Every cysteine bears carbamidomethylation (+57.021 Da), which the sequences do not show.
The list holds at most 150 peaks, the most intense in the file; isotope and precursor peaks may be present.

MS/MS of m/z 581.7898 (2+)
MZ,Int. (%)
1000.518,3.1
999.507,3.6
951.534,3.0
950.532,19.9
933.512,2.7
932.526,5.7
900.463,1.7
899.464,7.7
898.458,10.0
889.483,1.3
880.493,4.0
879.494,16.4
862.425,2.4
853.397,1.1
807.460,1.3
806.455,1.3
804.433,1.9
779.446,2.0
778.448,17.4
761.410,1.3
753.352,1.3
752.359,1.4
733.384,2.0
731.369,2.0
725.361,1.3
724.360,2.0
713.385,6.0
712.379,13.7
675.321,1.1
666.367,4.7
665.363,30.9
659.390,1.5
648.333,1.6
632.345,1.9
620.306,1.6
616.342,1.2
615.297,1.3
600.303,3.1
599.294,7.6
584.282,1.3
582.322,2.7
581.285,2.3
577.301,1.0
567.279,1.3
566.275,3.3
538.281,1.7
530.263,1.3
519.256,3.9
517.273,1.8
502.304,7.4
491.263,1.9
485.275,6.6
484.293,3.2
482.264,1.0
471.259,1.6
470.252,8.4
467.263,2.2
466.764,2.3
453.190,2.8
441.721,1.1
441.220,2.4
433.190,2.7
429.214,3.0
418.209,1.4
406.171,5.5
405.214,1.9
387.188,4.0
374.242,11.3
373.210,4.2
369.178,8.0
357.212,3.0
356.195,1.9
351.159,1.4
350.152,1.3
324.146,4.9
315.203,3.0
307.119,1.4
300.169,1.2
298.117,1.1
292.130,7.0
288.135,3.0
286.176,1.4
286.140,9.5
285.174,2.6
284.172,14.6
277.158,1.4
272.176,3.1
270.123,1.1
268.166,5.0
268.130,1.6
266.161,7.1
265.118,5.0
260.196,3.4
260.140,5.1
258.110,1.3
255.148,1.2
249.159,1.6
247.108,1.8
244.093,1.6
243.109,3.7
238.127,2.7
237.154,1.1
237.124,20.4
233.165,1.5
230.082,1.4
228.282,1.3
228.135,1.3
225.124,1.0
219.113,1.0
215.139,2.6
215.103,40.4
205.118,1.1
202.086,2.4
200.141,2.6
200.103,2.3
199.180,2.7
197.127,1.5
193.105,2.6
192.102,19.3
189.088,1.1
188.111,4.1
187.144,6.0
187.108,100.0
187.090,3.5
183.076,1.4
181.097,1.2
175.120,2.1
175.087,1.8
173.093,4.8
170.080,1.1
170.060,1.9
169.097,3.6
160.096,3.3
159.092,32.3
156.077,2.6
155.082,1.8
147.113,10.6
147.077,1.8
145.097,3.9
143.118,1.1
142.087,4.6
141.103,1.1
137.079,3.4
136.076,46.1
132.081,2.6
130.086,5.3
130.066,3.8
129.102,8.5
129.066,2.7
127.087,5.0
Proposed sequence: YTWLEWHK [99%]
Formula: C58H75N13O13
Calculated monoisotopic mass: 1161.5607 Da
Precursor mass error: +3.7 ppm
Matched intensity: 32%
Cleavages seen: 7 of 7
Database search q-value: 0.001
Order not shown by the fragments: none
Annotated peaks: 147.113 (y1), 284.172 (y2), 470.252 (y3), 599.294 (y4), 712.379 (y5), 898.458 (y6), 999.507 (y7), 265.118 (b2), 129.102 (y1-H2O), 130.086 (y1-NH3), 266.161 (y2-H2O), 581.285 (y4-H2O), 441.220 (y6-NH3++), 247.108 (b2-H2O), 433.190 (b3-H2O), 675.321 (b5-H2O), 237.124 (a2), 429.214 (int WLE), 453.190 (int EWH), 530.263 (int TWLE), 566.275 (int LEWH), 615.297 (int WLEW), 136.076 (Y immonium), 159.092 (W immonium), 137.079 (Y immonium isotope), 160.096 (W immonium isotope), 238.127 (a2 isotope), 285.174 (y2 isotope), 441.721 (y6-NH3++ isotope), 471.259 (y3 isotope), 567.279 (int LEWH isotope), 713.385 (y5 isotope), 899.464 (y6 isotope), 900.463 (y6 2nd isotope), 1000.518 (y7 isotope)

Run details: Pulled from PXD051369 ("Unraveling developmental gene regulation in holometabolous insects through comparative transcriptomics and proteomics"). Species sampled: Bombyx mori. Sample conditions: material: whole animal; time: egg, freshly laid (white); stage: egg. Digestion was done with trypsin. Instrument: Orbitrap Exploris 480 (fragmentation by HCD).